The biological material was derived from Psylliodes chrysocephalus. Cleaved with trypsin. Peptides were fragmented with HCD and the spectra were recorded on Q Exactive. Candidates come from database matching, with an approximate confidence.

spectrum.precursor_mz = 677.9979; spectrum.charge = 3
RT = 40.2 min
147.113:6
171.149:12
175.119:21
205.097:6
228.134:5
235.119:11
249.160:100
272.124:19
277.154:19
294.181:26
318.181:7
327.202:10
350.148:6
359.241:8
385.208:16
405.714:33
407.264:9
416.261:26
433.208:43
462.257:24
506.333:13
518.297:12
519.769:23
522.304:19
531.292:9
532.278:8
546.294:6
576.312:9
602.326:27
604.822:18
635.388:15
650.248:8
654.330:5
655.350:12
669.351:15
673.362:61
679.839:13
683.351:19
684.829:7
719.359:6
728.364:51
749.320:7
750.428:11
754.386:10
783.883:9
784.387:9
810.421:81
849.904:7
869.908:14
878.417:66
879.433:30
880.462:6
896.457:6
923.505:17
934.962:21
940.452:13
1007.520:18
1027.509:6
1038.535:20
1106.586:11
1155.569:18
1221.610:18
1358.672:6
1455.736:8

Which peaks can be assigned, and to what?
{"y1": 175.119, "a2": 249.160, "b2": 277.154, "int. PHD": 350.148, "y3": 359.241, "y4": 522.304, "y5": 635.388, "y11++": 679.839, "y12-H2O++": 719.359, "y12++": 728.364, "y13-H2O++": 783.883, "y13-H2O++ M+1": 784.387, "y14++": 849.904, "y15-NH3++": 869.908, "y15++": 878.417, "y16++": 934.962, "y8": 1007.520, "y9": 1106.586, "y10": 1221.610, "y11": 1358.672, "y12": 1455.736}

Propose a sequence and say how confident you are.
YLGNEPHDVQEDIYLAR
Confidence: 99%

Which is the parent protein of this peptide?
Uncharacterized protein (PSYICH_LOCUS5404, A0A9P0CRH0), residues 58 to 74.

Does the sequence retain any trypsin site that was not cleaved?
Zero missed sites.

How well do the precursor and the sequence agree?
m/z calculated: 677.9972. Resulting error: +1.0 ppm.